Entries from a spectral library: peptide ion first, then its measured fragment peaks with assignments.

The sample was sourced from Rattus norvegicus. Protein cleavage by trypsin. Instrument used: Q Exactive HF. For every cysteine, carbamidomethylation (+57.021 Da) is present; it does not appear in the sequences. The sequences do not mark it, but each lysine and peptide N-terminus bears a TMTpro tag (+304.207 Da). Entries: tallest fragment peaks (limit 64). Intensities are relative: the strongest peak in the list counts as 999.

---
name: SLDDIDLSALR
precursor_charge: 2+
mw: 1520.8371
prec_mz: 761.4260
MZ: [120.081, 158.092, 175.119, 230.170, 233.180, 271.176, 288.203, 297.156, 305.214, 323.225, 359.240, 390.303, 392.246, 418.298, 424.738, 446.272, 451.320, 505.330, 531.382, 541.345, 559.356, 576.366, 620.357, 657.357, 660.425, 674.382, 677.415, 717.440, 731.351, 733.477, 735.384, 787.466, 788.371, 791.457, 848.467, 862.494, 901.455, 902.495, 941.490, 963.494, 991.538, 1017.522, 1029.512, 1076.579, 1130.605, 1145.600, 1163.611, 1176.581, 1216.635, 1229.702, 1234.648, 1274.658, 1289.671, 1292.681, 1329.688, 1342.700, 1343.684, 1346.697, 1360.705, 1364.718, 1389.704, 1391.710, 1503.832, 1521.842]
rel: [43, 24, 147, 38, 23, 28, 16, 15, 39, 18, 15, 29, 38, 98, 13, 24, 16, 18, 37, 13, 396, 13, 62, 16, 134, 26, 14, 18, 20, 31, 154, 238, 75, 23, 46, 32, 17, 179, 13, 204, 34, 37, 15, 27, 40, 19, 27, 17, 53, 25, 25, 13, 35, 38, 14, 14, 111, 146, 719, 770, 47, 67, 41, 999]
label: [null, "y1-NH3", "y1", null, null, "y2-NH3", "y2", null, "intact tag", null, "y3", null, "b1", null, null, "y4", null, "b2", null, "y5-H2O", "y5", null, "b3", "y6-NH3", null, "y6", null, null, null, null, "b4", "y7", null, null, "b5", null, null, "y8", null, "b6", null, "y9", null, "b7", "y10", "b8-H2O", "b8", null, "b9-H2O", null, "b9", null, null, null, null, null, null, null, null, null, null, null, null, "precursor"]
Certainty: confident, 99%

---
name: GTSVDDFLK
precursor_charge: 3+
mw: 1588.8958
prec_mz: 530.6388
MZ: [110.071, 120.081, 136.076, 175.119, 183.149, 187.071, 197.128, 199.108, 201.123, 227.103, 230.170, 232.177, 233.180, 235.108, 240.098, 245.077, 258.091, 305.214, 312.155, 323.225, 348.257, 354.202, 362.236, 388.288, 390.304, 418.256, 418.298, 423.187, 433.273, 440.283, 451.320, 461.305, 463.284, 468.278, 489.336, 503.388, 508.341, 522.357, 532.305, 546.357, 550.316, 550.389, 564.404, 593.394, 604.362, 622.386, 629.394, 632.394, 647.405, 649.384, 692.464, 700.431, 705.410, 718.443, 733.405, 735.469, 750.432, 764.411, 833.469, 861.464, 879.438, 880.440, 999.513, 1026.506]
rel: [108, 737, 97, 43, 33, 40, 33, 53, 92, 85, 87, 32, 60, 33, 57, 107, 34, 249, 96, 310, 89, 33, 44, 58, 127, 42, 723, 31, 74, 92, 934, 38, 84, 31, 375, 40, 68, 39, 154, 34, 348, 70, 390, 64, 999, 77, 78, 60, 51, 111, 31, 33, 128, 102, 651, 31, 126, 125, 160, 664, 254, 439, 35, 66]
label: [null, "immonium F", null, null, null, null, null, null, null, null, null, null, null, null, null, null, null, "intact tag", null, null, null, null, "b1", null, null, null, null, null, null, null, "y1", null, "b2", null, null, null, null, null, "b3-H2O", null, "b3", null, "y2", null, null, null, null, null, null, "b4", null, null, null, null, null, null, null, "b5", null, null, "b6", null, null, "b7"]
Certainty: confident, 99%

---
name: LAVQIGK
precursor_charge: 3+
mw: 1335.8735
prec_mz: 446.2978
MZ: [110.071, 120.081, 136.076, 143.118, 149.045, 174.632, 175.119, 179.169, 196.144, 197.128, 214.155, 226.164, 228.134, 230.170, 232.177, 233.180, 248.194, 250.200, 251.204, 305.214, 323.225, 342.018, 348.256, 359.028, 360.028, 366.267, 388.288, 390.303, 404.282, 418.298, 419.258, 428.224, 440.283, 451.320, 452.284, 461.341, 465.245, 488.331, 489.335, 507.338, 508.341, 519.346, 532.342, 560.409, 564.404, 565.365, 569.362, 588.404, 605.430, 607.381, 615.387, 621.425, 688.467, 716.463, 726.331, 732.457, 734.450, 743.355, 746.364, 747.366, 903.490, 1175.659, 1178.666, 1336.792]
rel: [47, 72, 97, 15, 22, 20, 37, 18, 26, 64, 21, 21, 16, 115, 31, 70, 98, 28, 81, 181, 164, 28, 999, 25, 68, 260, 36, 75, 38, 368, 48, 17, 24, 245, 20, 48, 18, 36, 985, 21, 583, 31, 36, 74, 25, 40, 120, 434, 39, 39, 27, 176, 38, 198, 16, 50, 34, 38, 14, 30, 23, 51, 75, 40]
label: [null, null, null, null, null, null, null, null, null, null, null, "y1²⁺", "internal-VQ", null, null, null, null, null, null, "intact tag", null, null, null, null, null, null, null, "a1", null, "b1", null, null, null, "y1", null, "a2", null, null, "b2", null, "y2", null, null, "a3", null, null, null, "b3", null, null, null, "y3", "a4", "b4", null, "y4-NH3", null, null, null, null, null, null, null, null]
Certainty: confident, 98%

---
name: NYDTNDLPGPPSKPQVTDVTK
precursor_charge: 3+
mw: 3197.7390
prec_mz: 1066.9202
MZ: [138.055, 230.170, 232.177, 233.180, 305.214, 388.288, 419.257, 451.320, 552.368, 582.321, 651.436, 697.348, 714.446, 766.463, 771.468, 798.395, 840.525, 850.511, 867.510, 868.520, 912.438, 966.579, 1010.439, 1027.465, 1031.553, 1034.565, 1093.637, 1112.554, 1123.526, 1140.549, 1191.691, 1237.601, 1254.702, 1276.600, 1294.624, 1408.776, 1592.785, 1623.994, 1711.028, 1744.995, 1754.997, 1808.078, 1899.068, 1902.080, 1905.129, 1962.164, 1980.068, 1990.047, 2008.063, 2012.153, 2041.189, 2059.205, 2172.288, 2233.174, 2332.244, 2502.415, 2548.316, 2894.541, 2968.579, 3021.596, 3038.611, 3041.623, 3180.726, 3197.746]
rel: [39, 88, 28, 65, 106, 77, 106, 147, 157, 66, 180, 260, 51, 94, 31, 71, 38, 42, 156, 235, 83, 95, 48, 999, 37, 68, 62, 89, 44, 771, 716, 48, 29, 36, 200, 64, 28, 86, 33, 121, 28, 113, 146, 101, 511, 120, 96, 130, 269, 37, 51, 799, 164, 46, 39, 32, 57, 28, 34, 166, 346, 235, 164, 813]
label: [null, null, null, null, "intact tag", null, "b1", "y1", "y2", "b2", "y3", "b3", "internal-PPSK", "y4", null, "b4", null, null, "y5", "internal-PGPPSK", "b5", "y6", "b6-NH3", "b6", null, null, null, "a7", "b7-NH3", "b7", "y8", "b8", null, null, "b9", null, null, "y9", "y10", null, null, "y11", null, null, "y12", "y13", "a13", "b13-H2O", "b13", null, "y14-H2O", "y14", "y15", "b15", "b16", "y18", "b18", null, null, null, null, null, null, null]
Certainty: confident, 99%